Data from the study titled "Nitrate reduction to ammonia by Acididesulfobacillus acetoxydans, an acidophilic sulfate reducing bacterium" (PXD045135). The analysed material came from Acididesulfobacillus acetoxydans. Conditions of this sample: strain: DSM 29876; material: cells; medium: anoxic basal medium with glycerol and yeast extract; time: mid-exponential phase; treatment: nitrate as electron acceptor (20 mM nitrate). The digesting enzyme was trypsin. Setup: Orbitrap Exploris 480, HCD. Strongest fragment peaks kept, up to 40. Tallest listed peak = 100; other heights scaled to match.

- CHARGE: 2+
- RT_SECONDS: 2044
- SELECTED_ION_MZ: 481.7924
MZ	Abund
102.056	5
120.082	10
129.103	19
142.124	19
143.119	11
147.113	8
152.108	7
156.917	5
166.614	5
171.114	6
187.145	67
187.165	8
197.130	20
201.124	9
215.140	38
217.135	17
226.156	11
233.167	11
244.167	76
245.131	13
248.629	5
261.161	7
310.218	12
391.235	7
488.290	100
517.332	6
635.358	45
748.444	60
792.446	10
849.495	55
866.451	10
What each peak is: 147.113 y1, 244.167 y2, 391.235 y3, 488.290 y4, 635.358 y5, 748.444 y6, 849.495 y7, 215.140 b2, 129.103 y1-H2O, 226.156 y2-H2O, 197.130 b2-H2O, 310.218 b3-H2O, 187.145 a2, 217.135 int. FP-CO, 233.167 int. LF-CO, 245.131 int. FP, 261.161 int. LF, 120.082 immonium F
What it could be:
* ITLFPFPK - 0.99
Modifications: none
Calculated mass: 961.5637 Da
Share of listed intensity explained: 84%
Protein: Ketoisovalerate oxidoreductase subunit VorB (DEACI_2534, A0A8S0W3Y4)
Neutral mass: 961.570 Da